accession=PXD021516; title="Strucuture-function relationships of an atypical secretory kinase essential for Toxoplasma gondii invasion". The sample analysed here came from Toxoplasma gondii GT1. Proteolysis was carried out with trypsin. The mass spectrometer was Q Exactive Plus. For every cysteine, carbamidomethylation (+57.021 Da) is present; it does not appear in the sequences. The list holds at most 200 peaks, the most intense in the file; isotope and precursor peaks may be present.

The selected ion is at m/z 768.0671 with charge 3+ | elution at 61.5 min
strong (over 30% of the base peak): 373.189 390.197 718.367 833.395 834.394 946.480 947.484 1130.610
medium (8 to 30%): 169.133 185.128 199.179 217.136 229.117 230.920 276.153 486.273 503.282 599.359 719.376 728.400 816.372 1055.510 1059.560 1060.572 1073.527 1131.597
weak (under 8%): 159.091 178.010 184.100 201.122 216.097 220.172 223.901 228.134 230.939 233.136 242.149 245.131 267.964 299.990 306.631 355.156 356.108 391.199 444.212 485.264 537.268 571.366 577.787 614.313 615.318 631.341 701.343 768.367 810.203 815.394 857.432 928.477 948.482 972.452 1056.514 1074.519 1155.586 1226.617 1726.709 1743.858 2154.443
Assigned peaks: 276.153 is y2; 390.197 is y3; 503.282 is y4; 631.341 is y5; 718.367 is y6; 833.395 is y7; 946.480 is y8; 1059.560 is y9; 1130.610 is y10; 245.131 is b2; 373.189 is b3; 486.273 is b4; 599.359 is b5; 728.400 is b6; 857.432 is b7; 972.452 is b8; 1073.527 is b9; 485.264 is y4-18; 614.313 is y5-17; 701.343 is y6-17; 815.394 is y7-18; 816.372 is y7-17; 928.477 is y8-18; 1055.510 is b9-18; 1226.617 is b11-17; 217.136 is a2; 185.128 is internal AI; 201.122 is internal TV; 216.097 is internal SQ; 228.134 is internal LN; 229.117 is internal LD; 242.149 is internal QL; 391.199 is y3 M+1; 615.318 is y5-17 M+1; 719.376 is y6 M+1; 834.394 is y7 M+1; 947.484 is y8 M+1; 948.482 is y8 M+2; 1056.514 is b9-18 M+1; 1060.572 is y9 M+1
Proposed peptide: LMQLLEEDTVAILDSQLNEK, firm
Modifications: none | Precursor mass error: +0.9 ppm | Intensity explained: 82% | Bond coverage: 17 of 19 | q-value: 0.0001 | Species: Toxoplasma gondii | Neutral mass: 2301.179 Da | Residues whose order the peaks leave open: L1-M2, E19-K20